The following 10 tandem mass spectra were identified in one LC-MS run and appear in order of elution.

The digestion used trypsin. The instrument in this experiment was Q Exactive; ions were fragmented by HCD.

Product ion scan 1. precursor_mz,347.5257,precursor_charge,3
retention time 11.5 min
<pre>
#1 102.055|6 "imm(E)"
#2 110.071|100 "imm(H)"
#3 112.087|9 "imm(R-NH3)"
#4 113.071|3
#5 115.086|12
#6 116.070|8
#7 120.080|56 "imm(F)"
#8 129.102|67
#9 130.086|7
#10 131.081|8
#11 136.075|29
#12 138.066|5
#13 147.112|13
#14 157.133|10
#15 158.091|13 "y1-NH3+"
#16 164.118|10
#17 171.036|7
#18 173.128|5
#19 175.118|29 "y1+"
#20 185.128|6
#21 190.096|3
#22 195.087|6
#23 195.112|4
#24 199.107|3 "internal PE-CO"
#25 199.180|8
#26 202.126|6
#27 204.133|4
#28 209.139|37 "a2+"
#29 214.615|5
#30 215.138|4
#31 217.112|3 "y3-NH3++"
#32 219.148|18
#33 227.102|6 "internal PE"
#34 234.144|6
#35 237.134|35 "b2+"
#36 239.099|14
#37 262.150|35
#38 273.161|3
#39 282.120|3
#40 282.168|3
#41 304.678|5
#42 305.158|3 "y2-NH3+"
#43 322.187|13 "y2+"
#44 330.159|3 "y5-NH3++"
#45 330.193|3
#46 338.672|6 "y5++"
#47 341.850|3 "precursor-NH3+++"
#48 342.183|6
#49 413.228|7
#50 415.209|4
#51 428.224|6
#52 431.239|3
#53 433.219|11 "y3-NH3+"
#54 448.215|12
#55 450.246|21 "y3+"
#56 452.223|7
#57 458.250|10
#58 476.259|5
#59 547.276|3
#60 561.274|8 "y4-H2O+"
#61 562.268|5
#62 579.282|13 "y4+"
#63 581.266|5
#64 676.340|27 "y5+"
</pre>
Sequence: HVKPEQFR
Reliability: confident
Lower-ranked matches: none
Intensity explained: 51%
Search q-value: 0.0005
Order taken from the database: H1-V2

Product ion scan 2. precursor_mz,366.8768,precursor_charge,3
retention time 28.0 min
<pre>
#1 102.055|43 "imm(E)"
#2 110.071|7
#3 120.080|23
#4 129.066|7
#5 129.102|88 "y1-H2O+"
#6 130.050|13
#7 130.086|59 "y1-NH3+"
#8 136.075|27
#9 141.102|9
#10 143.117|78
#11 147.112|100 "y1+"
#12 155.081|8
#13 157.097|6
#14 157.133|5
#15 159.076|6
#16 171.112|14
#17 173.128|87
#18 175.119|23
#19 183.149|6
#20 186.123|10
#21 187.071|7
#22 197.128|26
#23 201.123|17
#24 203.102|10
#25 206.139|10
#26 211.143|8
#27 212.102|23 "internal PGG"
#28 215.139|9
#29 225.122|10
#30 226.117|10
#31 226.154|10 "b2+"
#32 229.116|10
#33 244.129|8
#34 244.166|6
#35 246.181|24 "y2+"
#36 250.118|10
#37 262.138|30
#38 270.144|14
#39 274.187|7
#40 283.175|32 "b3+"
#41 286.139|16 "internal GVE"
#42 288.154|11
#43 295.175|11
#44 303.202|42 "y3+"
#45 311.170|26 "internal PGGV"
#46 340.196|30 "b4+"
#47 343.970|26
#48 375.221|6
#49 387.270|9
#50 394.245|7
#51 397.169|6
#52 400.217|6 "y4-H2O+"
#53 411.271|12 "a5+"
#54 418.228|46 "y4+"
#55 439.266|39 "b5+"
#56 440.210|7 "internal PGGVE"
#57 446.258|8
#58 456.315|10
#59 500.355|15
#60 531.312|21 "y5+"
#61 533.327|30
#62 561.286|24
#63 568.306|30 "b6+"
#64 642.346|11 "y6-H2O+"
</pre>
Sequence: KPGGVEIDGVK
Reliability: confident
Lower-ranked matches: none
Intensity explained: 49%
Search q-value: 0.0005
Order taken from the database: K1-P2

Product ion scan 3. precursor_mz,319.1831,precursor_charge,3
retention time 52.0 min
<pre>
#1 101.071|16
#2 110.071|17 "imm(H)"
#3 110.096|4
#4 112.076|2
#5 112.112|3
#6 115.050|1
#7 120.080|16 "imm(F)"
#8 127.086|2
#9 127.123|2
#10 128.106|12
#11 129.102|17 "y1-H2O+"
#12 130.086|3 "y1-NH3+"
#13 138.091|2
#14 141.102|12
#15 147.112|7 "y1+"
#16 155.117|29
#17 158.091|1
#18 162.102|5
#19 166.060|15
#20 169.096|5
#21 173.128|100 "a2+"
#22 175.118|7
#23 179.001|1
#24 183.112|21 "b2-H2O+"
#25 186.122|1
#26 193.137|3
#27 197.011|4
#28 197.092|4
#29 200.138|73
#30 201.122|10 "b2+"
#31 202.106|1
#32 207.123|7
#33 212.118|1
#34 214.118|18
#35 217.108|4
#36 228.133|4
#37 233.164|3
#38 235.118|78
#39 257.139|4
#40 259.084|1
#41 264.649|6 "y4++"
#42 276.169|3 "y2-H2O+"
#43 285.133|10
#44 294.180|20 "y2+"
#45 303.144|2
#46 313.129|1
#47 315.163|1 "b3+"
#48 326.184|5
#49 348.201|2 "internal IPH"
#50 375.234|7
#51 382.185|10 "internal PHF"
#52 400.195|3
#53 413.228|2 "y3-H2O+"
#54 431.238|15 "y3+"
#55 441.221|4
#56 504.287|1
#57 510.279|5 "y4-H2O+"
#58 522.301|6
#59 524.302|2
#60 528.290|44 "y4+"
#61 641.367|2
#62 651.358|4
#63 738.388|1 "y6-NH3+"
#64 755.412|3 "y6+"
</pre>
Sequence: TVNIPHFK
Reliability: confident
Lower-ranked matches: none
Intensity explained: 45%
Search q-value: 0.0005
Order taken from the database: T1-V2

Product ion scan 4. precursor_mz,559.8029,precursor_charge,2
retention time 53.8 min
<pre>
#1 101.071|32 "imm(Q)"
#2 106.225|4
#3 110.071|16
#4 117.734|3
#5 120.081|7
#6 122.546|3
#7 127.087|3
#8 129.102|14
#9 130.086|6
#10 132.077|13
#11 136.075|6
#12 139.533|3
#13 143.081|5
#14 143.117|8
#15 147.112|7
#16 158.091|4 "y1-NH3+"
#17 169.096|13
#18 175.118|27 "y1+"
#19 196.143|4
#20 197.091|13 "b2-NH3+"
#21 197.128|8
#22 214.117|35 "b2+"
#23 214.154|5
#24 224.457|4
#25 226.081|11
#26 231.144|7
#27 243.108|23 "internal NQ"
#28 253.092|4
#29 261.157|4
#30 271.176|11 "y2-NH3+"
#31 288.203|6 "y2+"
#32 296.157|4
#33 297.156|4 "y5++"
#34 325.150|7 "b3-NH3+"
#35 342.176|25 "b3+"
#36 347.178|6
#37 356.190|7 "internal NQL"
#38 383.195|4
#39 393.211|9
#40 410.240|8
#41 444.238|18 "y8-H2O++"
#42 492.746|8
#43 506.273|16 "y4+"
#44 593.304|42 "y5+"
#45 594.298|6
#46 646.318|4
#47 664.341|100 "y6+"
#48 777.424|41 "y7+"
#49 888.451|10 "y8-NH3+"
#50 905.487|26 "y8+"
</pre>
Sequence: VNQLASSMIR
Reliability: confident
Lower-ranked matches: none
Intensity explained: 68%
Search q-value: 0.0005
Order taken from the database: V1-N2, S7-M8

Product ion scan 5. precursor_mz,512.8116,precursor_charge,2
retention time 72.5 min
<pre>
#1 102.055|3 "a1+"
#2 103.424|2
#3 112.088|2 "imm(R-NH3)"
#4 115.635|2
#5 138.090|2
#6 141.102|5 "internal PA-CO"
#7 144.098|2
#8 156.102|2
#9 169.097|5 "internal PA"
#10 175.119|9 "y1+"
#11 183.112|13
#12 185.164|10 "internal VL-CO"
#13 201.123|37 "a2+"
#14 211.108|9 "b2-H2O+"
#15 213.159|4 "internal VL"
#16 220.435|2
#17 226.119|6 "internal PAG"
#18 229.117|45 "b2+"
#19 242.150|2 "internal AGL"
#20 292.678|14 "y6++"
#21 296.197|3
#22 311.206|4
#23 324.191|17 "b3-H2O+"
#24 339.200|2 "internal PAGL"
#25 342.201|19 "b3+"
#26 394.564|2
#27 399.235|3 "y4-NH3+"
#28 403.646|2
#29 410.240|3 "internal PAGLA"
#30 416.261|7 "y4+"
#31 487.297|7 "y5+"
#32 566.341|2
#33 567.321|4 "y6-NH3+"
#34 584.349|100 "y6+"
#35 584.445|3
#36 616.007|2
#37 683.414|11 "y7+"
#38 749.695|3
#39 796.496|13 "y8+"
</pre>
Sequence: EVLVPAGLAR
Reliability: confident
Lower-ranked matches: none
Intensity explained: 88%
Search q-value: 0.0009
Order taken from the database: E1-V2, G7-A9

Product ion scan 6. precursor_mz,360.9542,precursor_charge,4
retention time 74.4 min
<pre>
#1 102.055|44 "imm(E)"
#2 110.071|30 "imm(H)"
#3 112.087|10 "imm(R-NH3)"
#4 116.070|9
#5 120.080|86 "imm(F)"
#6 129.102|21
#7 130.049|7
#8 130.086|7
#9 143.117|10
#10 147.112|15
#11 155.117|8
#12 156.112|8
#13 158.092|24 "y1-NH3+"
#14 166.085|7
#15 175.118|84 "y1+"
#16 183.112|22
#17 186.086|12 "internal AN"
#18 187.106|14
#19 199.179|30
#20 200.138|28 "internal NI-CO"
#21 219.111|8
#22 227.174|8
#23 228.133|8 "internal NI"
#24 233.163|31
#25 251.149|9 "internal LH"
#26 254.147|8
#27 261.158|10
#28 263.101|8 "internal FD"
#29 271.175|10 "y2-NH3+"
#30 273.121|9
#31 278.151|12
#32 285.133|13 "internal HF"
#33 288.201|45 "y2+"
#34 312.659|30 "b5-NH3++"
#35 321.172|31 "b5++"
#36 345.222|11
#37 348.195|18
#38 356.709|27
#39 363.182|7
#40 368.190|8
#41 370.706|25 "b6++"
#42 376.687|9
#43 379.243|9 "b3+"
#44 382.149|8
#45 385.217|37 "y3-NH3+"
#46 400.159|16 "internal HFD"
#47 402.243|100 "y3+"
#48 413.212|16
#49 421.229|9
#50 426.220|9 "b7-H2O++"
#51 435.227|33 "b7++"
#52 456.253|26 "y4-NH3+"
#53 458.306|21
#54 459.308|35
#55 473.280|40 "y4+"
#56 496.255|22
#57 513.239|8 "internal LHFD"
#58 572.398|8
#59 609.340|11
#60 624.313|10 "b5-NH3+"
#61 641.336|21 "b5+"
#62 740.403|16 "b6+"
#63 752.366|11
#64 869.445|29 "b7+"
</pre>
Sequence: KLHFDVEVANIR
Reliability: confident
Lower-ranked matches: none
Intensity explained: 65%
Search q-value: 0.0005
Order taken from the database: K1-H3, F4-D5

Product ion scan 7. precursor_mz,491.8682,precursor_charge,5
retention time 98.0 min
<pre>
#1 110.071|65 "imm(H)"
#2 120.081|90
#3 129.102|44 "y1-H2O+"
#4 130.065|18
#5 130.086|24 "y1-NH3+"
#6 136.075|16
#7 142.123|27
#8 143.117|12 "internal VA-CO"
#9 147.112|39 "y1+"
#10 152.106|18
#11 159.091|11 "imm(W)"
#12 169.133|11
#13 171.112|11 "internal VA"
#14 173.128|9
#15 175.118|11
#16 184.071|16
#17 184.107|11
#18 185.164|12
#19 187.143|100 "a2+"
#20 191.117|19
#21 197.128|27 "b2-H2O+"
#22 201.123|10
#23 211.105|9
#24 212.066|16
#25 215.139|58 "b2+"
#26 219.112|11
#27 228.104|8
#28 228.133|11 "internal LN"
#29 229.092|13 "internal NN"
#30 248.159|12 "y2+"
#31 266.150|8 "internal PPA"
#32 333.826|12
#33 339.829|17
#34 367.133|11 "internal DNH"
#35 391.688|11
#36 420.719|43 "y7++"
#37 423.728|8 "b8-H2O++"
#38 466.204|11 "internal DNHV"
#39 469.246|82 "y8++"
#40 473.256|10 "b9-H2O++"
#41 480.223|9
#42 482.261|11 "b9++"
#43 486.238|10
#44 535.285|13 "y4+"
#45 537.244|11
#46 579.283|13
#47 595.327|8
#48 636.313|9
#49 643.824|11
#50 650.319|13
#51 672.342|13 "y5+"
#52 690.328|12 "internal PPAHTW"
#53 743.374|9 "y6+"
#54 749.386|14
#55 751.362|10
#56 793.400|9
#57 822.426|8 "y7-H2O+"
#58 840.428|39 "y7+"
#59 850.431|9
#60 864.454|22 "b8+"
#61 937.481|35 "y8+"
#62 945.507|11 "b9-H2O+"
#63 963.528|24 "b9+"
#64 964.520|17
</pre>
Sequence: LTIDNHVAVLTLNNPPAHTWTK
Reliability: probable
Lower-ranked matches: none
Intensity explained: 62%
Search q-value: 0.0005
Order taken from the database: L1-T2, I3-A8, L10-N14, T19-W20

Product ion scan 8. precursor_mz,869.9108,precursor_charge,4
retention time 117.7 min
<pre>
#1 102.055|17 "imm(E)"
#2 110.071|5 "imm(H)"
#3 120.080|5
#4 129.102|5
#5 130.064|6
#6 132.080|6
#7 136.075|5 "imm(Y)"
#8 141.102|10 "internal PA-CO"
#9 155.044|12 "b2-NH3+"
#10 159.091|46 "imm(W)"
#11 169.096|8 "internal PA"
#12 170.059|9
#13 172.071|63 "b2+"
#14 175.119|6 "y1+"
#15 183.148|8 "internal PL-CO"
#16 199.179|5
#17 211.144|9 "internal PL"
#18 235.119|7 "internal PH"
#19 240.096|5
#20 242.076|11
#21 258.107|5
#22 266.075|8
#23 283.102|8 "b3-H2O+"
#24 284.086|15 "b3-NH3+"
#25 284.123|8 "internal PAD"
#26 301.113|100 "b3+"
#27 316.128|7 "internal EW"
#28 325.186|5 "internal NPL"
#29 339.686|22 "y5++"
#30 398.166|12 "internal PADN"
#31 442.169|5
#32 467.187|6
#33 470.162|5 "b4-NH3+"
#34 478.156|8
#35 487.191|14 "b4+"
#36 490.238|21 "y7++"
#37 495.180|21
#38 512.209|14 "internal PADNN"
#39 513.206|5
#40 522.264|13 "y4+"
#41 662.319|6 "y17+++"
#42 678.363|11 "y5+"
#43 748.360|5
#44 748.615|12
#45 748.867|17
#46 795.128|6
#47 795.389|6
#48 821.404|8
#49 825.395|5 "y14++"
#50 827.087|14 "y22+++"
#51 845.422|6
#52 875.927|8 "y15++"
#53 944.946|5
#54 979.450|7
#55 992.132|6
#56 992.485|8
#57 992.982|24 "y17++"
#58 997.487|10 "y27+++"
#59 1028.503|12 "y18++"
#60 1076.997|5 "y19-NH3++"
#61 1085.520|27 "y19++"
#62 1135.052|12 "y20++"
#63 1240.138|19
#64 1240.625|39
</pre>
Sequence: NGEWPADNNPLVNAPHTAQVVTGDWDRPYSR
Reliability: probable
Lower-ranked matches: none
Intensity explained: 69%
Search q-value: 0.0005
Order taken from the database: N1-G2, P5-N9, P10-L11, P15-H16, A18-D24, W25-D26, P28-S30

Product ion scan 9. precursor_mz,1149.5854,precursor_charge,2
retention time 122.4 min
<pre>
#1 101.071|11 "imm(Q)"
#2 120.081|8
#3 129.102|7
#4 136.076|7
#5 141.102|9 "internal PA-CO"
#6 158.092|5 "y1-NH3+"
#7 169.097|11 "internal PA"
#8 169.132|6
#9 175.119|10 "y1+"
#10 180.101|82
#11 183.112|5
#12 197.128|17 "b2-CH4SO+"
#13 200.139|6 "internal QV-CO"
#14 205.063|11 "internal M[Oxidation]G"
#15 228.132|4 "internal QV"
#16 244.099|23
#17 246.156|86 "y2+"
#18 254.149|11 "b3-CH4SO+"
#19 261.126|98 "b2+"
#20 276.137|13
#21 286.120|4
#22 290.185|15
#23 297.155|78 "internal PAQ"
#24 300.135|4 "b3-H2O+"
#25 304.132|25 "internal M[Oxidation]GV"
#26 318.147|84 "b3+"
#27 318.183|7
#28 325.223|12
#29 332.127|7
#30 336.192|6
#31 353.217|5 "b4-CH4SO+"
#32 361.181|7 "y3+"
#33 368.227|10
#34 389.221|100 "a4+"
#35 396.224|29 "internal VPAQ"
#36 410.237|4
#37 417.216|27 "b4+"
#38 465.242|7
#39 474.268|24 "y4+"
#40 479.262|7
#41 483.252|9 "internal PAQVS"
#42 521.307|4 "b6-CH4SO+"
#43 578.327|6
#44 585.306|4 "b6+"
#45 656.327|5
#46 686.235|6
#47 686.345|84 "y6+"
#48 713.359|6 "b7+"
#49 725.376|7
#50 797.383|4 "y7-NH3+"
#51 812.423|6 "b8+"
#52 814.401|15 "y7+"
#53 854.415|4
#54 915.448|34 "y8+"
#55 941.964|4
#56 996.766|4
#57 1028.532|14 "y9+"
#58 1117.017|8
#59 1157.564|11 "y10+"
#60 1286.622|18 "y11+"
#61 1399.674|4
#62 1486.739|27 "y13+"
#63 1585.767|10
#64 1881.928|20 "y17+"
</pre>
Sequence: LM[Oxidation]GVPAQVSIEEITQPDLDAR
Reliability: confident
Lower-ranked matches: none
Intensity explained: 76%
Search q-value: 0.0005
Order taken from the database: L1-M2, P5-A6, S9-I10, P16-D17

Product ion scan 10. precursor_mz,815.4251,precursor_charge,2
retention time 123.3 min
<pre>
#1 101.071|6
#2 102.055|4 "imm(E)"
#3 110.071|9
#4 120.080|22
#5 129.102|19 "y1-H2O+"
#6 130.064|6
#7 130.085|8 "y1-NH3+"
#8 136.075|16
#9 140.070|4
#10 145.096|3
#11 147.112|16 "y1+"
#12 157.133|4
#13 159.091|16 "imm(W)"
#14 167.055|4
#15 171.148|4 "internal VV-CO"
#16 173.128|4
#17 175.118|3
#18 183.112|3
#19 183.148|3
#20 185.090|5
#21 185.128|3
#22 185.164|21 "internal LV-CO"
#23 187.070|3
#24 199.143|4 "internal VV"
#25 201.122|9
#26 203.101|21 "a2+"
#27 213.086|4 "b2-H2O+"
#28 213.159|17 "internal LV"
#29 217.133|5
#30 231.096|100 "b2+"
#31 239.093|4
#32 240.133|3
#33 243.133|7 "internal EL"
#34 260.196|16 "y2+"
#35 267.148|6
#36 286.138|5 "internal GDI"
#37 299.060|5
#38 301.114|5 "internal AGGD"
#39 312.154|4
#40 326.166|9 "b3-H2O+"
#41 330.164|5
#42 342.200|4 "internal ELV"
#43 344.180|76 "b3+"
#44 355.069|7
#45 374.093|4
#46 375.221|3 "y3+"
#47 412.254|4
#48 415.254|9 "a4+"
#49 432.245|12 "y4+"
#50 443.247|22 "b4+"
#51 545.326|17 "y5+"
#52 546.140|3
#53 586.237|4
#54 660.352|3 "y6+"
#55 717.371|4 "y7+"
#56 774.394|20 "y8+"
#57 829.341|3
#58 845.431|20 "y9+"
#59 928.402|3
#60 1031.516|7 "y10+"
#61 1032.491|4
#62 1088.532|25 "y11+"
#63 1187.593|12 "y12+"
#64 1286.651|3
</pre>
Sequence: TELVVGWAGGDIGDLK
Reliability: confident
Lower-ranked matches: none
Intensity explained: 74%
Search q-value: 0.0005
Order taken from the database: T1-E2